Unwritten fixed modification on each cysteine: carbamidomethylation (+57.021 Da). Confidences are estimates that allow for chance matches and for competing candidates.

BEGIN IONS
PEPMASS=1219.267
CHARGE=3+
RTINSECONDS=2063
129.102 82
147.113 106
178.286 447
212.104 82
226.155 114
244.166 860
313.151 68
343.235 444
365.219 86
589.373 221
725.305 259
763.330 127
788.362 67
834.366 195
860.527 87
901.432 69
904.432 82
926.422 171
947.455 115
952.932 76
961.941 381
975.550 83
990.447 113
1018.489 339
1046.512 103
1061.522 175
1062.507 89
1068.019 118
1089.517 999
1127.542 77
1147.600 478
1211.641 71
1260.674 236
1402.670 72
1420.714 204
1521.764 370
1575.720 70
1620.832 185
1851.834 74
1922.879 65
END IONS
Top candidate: STGCYRPPAVPNTSSFEAIVTCIGDDGTIFVVPK
Confidence in the match: firm, 99%
Modified residues: only the fixed ones; Monoisotopic mass: 3654.7698 Da; Intensity explained: 82%; Bonds covered: 17 of 33; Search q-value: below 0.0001; Taxon: Mus musculus; Precursor neutral mass: 3654.779 Da; Residues the ladder does not order: S1-R6, P7-A9, P11-S15, F16-E17, G24-D25, G27-I29, F30-V31
Annotation: y1 = 147.11; y2 = 244.17; y3 = 343.24; y5 = 589.37; y8 = 860.53; y9 = 975.55; y11 = 1147.60; y12 = 1260.67; y13 = 1420.71; y14 = 1521.76; y15 = 1620.83; b6 = 725.31; b9 = 990.45; b10 = 1089.52; b15 = 1575.72; b15^2 = 788.36; b17 = 1851.83; b17^2 = 926.42; b18 = 1922.88; b18^2 = 961.94; b19^2 = 1018.49; b20^2 = 1068.02; y1-H2O = 129.10; y2-H2O = 226.16; b18-H2O^2 = 952.93; a10 = 1061.52; PN internal = 212.10; PNT internal = 313.15; PPAV internal = 365.22

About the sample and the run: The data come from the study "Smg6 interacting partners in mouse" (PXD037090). This one is from Mus musculus. The digest was prepared with trypsin. Instrument and fragmentation method: LTQ Orbitrap Elite, HCD.